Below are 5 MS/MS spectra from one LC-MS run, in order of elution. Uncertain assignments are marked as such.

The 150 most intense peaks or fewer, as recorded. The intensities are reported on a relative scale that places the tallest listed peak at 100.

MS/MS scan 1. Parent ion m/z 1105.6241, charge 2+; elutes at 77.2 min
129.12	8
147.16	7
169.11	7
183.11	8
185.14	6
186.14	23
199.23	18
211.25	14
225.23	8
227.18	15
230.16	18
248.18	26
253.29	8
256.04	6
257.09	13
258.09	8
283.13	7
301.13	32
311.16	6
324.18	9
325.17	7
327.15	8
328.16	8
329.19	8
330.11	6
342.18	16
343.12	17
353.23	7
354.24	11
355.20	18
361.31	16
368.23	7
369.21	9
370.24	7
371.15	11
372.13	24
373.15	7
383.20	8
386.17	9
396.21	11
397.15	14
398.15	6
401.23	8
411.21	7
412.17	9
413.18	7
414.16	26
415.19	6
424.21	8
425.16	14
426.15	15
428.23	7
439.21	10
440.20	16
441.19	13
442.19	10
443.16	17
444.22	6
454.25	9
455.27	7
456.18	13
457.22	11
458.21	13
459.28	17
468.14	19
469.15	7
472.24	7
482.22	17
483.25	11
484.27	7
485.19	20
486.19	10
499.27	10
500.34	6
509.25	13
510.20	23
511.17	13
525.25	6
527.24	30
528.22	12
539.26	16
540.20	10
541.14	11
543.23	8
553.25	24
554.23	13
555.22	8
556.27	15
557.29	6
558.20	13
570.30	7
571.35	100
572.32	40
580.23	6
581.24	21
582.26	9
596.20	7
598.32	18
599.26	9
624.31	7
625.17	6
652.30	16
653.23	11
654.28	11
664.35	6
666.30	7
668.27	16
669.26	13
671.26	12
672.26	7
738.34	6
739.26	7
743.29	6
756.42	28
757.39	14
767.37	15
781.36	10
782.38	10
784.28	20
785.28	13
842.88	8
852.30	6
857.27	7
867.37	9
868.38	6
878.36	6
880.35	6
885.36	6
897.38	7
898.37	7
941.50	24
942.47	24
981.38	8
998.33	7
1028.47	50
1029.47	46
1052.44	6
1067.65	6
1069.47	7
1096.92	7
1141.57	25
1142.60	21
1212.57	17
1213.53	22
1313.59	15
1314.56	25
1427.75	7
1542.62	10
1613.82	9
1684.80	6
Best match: LLDNAAADLTAISGQK[Carbamidomethyl]PLITK (prob. 75%) or another sequence or form (prob. 25%)
Peak annotations: y5 = 571.35, y9 = 1028.47, y5 M+1 = 572.32, b5 = 527.24, y6 = 756.42, y2 = 248.18, y10 = 1141.57, y8 = 941.50, b5-17 = 510.20, b6-17 = 581.24, y10 M+1 = 1142.60, b8 = 784.28, b6 = 598.32, y3-18 = 343.12, y11 = 1212.57, b7-17 = 652.30, y3 = 361.31, b3 = 342.18, y12 = 1313.59, b2 = 227.18, b8-17 = 767.37, y6 M+1 = 757.39, b4 = 456.18, b7 = 669.26, b8 M+1 = 785.28, b5-18 = 509.25, b5 M+1 = 528.22, b4-17 = 439.21, a5 = 499.27, b6 M+1 = 599.26, b6-17 M+1 = 582.26, b3-18 = 324.18, b10-17 = 981.38, y1-18 = 129.12, b9 = 897.38, a6 = 570.30, b10 = 998.33, a4 = 428.23, y1 = 147.16, b11 = 1069.47, b6-18 = 580.23, b9-17 = 880.35, b11-17 = 1052.44, y6-18 = 738.34

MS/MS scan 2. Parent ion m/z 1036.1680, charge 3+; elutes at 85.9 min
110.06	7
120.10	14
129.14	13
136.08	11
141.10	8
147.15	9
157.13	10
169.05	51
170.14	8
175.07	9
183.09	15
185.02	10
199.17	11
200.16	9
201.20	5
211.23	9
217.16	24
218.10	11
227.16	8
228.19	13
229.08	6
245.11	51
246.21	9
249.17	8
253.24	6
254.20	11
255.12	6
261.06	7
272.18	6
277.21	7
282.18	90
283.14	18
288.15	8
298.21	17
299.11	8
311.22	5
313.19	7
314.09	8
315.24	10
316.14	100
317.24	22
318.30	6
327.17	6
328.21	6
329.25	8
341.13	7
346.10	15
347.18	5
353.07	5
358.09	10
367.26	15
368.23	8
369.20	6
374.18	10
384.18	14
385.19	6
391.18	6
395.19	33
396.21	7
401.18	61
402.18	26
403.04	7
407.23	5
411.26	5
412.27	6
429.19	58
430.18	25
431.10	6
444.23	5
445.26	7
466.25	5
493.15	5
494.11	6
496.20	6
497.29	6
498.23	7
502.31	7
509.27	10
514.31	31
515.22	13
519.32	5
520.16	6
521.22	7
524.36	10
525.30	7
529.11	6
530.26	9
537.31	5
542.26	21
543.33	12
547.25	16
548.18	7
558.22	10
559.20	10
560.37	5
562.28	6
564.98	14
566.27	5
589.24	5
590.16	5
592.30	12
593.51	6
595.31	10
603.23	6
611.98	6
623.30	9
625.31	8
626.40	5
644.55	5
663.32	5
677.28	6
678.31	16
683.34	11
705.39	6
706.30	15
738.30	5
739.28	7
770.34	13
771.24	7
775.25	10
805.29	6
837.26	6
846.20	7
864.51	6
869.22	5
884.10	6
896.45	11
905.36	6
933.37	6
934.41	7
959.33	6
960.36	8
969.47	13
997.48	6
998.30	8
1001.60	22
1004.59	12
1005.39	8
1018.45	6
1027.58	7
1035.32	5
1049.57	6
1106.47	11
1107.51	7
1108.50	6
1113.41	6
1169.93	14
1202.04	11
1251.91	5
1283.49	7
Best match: FPAIIYGGSEAPIAIELDHDQVM[Oxidation]NM[Dioxidation]QAK (prob. 90%)
Modifications: oxidation on M23 and dioxidation on M25
Precursor mass error: +1.1 ppm
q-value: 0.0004
Peak annotations: b3 = 316.14, b4 = 429.19, b2 = 245.11, a5 = 514.31, a2 = 217.16, b5 = 542.26, y3 = 346.10, F immonium = 120.10, y6 = 770.34, y2 = 218.10, Y immonium = 136.08, b11 = 1106.47, y22^2+ = 1202.04, b5-18 = 524.36, y4 = 509.27, y1 = 147.15, y5 = 623.30, b2-18 = 227.16, b19^2+ = 998.30, a3 = 288.15, y6 M+1 = 771.24, H immonium = 110.06, b11 M+1 = 1107.51, y8 = 997.48, b6 = 705.39

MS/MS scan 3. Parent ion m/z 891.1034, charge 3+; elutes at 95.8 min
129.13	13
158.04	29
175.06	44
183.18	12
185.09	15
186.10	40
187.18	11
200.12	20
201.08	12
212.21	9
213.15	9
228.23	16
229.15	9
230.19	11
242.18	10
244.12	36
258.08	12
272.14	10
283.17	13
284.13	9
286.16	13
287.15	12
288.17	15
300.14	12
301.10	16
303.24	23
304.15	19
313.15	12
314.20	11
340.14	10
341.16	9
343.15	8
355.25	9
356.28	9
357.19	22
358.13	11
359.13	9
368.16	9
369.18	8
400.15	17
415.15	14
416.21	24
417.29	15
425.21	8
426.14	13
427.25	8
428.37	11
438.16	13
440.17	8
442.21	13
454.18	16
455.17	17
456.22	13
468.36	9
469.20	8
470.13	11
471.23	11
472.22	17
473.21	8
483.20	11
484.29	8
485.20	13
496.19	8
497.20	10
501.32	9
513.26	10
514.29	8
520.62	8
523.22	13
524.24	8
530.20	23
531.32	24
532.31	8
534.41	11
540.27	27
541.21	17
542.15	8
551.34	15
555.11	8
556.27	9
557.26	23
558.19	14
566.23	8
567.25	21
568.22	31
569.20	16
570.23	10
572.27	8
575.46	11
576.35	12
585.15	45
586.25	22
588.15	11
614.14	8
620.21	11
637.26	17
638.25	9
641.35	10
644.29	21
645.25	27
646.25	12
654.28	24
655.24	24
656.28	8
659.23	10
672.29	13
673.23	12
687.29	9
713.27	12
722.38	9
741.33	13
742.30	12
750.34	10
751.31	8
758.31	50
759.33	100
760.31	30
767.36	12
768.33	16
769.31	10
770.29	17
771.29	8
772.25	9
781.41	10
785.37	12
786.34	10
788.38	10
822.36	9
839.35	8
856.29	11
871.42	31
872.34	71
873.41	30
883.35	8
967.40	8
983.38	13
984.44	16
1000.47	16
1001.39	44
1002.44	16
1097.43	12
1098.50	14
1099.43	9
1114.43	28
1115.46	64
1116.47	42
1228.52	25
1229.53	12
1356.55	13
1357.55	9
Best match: NANDGISIAQTTEGALNEINN[Deamidated]NLQR (prob. 25%) or NANDGISIAQTTEGALNEINNN[Deamidated]LQR (prob. 25%) or NANDGISIAQTTEGALNEIN[Deamidated]NNLQR (prob. 20%) or NANDGISIAQTTEGALNEINNNLQ[Deamidated]R (prob. 20%)
Peak annotations (first sequence): y6 = 759.33, y7 = 872.34, y9 = 1115.46, b6 = 585.15, y8 = 1001.39, y1 = 175.06, y9 M+1 = 1116.47, b2 = 186.10, b6-17 = 568.22, y6 M+1 = 760.31, y7 M+1 = 873.41, a2 or y1-17 = 158.04, y5 = 645.25, y10 = 1228.52, y3 = 416.21, y4 = 530.20, b6 M+1 = 586.25, y8 M+1 = 1002.44, b10 = 984.44, y18^2+ = 1000.47, b4 = 415.15, y12 = 1356.55, b7 = 672.29, y8-18 = 983.38, y6-18 = 741.33, y9-18 = 1097.43, y10 M+1 = 1229.53, y5 M+1 = 646.25, b3 = 300.14, b9 = 856.29, y12 M+1 = 1357.55, b15^2+ = 722.38, b9-17 = 839.35, b10-17 = 967.40

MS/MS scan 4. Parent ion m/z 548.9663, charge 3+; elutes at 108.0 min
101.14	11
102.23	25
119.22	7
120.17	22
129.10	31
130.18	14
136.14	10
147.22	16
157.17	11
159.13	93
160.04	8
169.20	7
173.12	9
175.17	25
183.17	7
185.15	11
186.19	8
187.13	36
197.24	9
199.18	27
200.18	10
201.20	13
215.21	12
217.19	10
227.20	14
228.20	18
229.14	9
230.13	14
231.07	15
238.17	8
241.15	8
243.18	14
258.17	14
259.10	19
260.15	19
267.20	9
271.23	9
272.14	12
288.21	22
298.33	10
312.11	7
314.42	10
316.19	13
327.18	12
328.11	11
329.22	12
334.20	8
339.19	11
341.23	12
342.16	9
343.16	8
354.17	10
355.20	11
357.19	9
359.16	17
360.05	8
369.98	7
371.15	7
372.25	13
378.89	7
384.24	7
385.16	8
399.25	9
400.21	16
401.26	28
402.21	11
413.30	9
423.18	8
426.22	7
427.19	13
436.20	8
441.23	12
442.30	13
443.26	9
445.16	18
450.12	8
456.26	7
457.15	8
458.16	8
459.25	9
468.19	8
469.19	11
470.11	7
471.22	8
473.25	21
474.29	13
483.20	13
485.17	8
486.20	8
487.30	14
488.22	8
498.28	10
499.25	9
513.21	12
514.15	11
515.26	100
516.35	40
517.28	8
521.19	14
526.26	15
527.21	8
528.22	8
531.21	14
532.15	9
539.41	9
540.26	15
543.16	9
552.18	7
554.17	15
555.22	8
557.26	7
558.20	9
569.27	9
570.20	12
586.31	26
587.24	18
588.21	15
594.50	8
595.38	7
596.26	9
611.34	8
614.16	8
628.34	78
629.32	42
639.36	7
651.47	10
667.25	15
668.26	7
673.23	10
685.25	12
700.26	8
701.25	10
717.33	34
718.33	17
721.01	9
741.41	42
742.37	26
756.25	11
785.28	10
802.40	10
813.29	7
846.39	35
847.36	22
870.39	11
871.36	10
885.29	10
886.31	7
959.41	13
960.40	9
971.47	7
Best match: GAEAALTALEMIN[Deamidated]VLK (prob. 95%)
Modifications: deamidation on N13
Precursor mass error: -2.0 ppm
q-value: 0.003
Peak annotations: b2 = 129.10, b12^2+ or a7 = 586.31, y3 = 359.16, b5 = 400.21, b3 = 258.17, b4 = 329.22, b8 = 685.25, b6 = 513.21, b7 = 614.16, y4-18 = 456.26

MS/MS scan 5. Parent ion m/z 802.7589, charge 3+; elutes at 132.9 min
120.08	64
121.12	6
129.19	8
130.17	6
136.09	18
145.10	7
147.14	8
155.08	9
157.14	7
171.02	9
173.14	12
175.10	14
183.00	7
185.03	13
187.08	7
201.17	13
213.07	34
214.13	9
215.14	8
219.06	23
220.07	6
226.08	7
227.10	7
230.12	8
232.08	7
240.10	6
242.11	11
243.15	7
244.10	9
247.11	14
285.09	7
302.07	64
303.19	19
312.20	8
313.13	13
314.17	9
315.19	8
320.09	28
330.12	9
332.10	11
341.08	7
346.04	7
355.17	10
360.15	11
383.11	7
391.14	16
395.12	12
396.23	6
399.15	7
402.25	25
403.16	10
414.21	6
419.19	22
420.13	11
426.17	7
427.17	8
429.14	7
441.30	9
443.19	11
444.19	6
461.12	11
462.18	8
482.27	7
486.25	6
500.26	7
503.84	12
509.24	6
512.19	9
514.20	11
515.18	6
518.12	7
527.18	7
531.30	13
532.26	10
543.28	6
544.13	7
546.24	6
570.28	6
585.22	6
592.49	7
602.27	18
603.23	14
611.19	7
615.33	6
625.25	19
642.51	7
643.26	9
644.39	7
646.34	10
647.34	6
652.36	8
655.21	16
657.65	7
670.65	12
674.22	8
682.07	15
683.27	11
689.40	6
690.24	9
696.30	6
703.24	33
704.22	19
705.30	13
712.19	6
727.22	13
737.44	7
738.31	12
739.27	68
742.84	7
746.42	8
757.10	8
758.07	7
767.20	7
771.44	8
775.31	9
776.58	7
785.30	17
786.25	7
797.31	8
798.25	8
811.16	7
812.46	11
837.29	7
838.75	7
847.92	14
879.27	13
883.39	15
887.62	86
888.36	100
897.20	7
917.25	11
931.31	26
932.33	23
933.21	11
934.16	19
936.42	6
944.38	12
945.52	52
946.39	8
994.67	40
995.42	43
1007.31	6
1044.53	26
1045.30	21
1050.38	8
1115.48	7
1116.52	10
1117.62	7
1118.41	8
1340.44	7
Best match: ATFVVDPQGIIQAIEVTAEGIGR + a sodium ion in place of a proton (+21.982 Da) (site open) (prob. 90%)
Peak annotations: y17^2+ = 887.62, b3-18 = 302.07, F immonium = 120.08, y19^2+ = 994.67, y7 = 703.24, b3 = 320.09, y20^2+ = 1044.53, y4 = 402.25, b4 = 419.19, y7 M+1 = 704.22, y6 = 602.27, a4 = 391.14, y1 = 175.10, y5 = 531.30, b2 or y3^2+ = 173.14, y5-17 = 514.20, b22^2+ = 1116.52, y14^2+ = 746.42, y2 = 232.08, b5-18 = 500.26, a2 = 145.10, y6-17 = 585.22, b6-18 = 615.33

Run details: Origin (species): Salmonella phage SPN3US. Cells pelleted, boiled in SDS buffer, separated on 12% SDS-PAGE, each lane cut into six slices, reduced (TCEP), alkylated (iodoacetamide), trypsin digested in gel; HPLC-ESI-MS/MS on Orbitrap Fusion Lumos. Recorded for this sample: material: cells; medium: M9CA medium with glucose. The proteins underwent trypsin digestion. For these measurements the instrument was Orbitrap Fusion Lumos. Expect fragment mass errors of up to 0.5 m/z.